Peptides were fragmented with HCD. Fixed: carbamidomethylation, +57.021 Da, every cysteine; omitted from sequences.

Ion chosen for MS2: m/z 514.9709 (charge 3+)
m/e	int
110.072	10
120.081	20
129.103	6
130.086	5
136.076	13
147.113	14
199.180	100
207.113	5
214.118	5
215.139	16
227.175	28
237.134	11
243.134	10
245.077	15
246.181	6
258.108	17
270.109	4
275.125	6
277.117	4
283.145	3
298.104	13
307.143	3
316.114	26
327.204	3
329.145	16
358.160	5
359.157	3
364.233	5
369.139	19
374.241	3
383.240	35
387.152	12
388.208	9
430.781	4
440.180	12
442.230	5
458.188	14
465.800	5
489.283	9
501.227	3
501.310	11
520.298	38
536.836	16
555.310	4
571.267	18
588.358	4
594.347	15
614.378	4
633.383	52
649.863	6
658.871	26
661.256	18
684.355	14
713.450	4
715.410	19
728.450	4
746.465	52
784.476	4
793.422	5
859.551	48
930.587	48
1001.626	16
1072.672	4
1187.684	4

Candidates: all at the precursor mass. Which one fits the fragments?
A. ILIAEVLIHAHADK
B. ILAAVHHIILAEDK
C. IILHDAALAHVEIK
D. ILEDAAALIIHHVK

Select D (ILEDAAALIIHHVK).

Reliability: 0.99
Fragment ions: 199.180 is a2, 746.465 is y6, 633.383 is y5, 930.587 is y8, 859.551 is y7, 520.298 is y4, 383.240 is y3, 227.175 is b2, 658.871 is y12^2+, 316.114 is int EDA, 715.410 is y13^2+, 258.108 is int DAA, 1001.626 is y9, 329.145 is int DAAA, 536.836 is y10^2+, 215.139 is int LE-CO, 245.077 is int ED, 594.347 is y11^2+, 684.355 is b7, 147.113 is y1, 298.104 is int EDA-H2O, 387.152 is int EDAA, 237.134 is int HV, 243.134 is int LE, 110.072 is imm H, 388.208 is int IHH, 246.181 is y2, 275.125 is int HH, 649.863 is y12-H2O^2+, 129.103 is y1-H2O, 465.800 is y8^2+, 214.118 is int AAA, 364.233 is int IIH, 130.086 is y1-NH3, 358.160 is int LED, 1072.672 is y10, 1187.684 is y11, 327.204 is int AAAL